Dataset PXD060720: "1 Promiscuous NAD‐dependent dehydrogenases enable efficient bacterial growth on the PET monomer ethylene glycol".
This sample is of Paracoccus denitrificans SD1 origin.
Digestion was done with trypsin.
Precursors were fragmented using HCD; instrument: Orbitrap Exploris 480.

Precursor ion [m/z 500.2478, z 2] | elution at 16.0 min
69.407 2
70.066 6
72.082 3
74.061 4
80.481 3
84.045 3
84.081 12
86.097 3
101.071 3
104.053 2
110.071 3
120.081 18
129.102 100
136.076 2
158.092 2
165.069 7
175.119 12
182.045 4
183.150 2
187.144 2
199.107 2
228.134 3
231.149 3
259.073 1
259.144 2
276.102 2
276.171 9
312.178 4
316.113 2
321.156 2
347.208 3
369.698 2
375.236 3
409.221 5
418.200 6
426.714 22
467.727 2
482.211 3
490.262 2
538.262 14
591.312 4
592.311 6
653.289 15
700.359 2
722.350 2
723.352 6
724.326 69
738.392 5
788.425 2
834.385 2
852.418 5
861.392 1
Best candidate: FKADEAYR
P(correct): 99%
PTMs: none; Formula: C45H66N12O14; Mass error: -1.1 ppm; Matched intensity: 51%; Bonds covered: 6 of 7; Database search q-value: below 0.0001; Precursor neutral mass: 998.481 Da
Interpreted peaks: [(84.045, "imm. E-H2O"), (84.081, "imm. K-NH3"), (120.081, "imm. F"), (136.076, "imm. Y"), (158.092, "y1-NH3"), (175.119, "y1"), (259.144, "b2-NH3"), (276.171, "b2"), (316.113, "int. ADE"), (321.156, "y2-NH3"), (347.208, "b3"), (409.221, "y3"), (418.200, "y7-NH3^2"), (426.714, "y7^2"), (538.262, "y4"), (653.289, "y5"), (724.326, "y6"), (852.418, "y7")]
Another precursor seems to contribute: M(ox)QMTDTVR/2 at m/z 499.22, with b2 276.102, y3 375.236, y4 490.262, y5 591.312, y6 722.350